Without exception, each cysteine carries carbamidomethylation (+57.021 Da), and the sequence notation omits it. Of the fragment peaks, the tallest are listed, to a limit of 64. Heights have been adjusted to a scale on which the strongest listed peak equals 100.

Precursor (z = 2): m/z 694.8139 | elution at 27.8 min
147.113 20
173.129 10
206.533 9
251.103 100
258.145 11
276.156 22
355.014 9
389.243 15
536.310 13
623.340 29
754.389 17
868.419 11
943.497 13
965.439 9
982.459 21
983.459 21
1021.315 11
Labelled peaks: 147.113 [y_1 +K]; 276.156 [y_2 +E]; 389.243 [y_3 +L]; 536.310 [y_4 +F]; 623.340 [y_5 +S]; 754.389 [y_6 +M]; 868.419 [y_7 +N]; 982.459 [y_8 +N]; 258.145 [y_2-H2O]; 965.439 [y_8-NH3]; 251.103 [a_2]; 983.459 [y_8+i]
Possible peptides:
1) DYQNNMSFLEK (high, 99%)
Mods: none; Monoisotopic mass: 1387.6078 Da; Precursor mass error: +3.9 ppm; Share of listed intensity explained: 85%; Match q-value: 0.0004; Precursor neutral mass: 1387.613 Da; Order not fixed by the main ion series: D1-Q3

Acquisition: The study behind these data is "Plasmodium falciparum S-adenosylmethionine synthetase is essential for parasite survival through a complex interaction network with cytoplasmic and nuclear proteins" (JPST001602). Sample conditions: organism: Plasmodium falciparum; strain: NF54; extract: streptavidin pull-down of biotinylated proteins; method: nanoLC-MS/MS Orbitrap Exploris 480 DDA positive mode. Digestion protease: trypsin. Fragmented using HCD.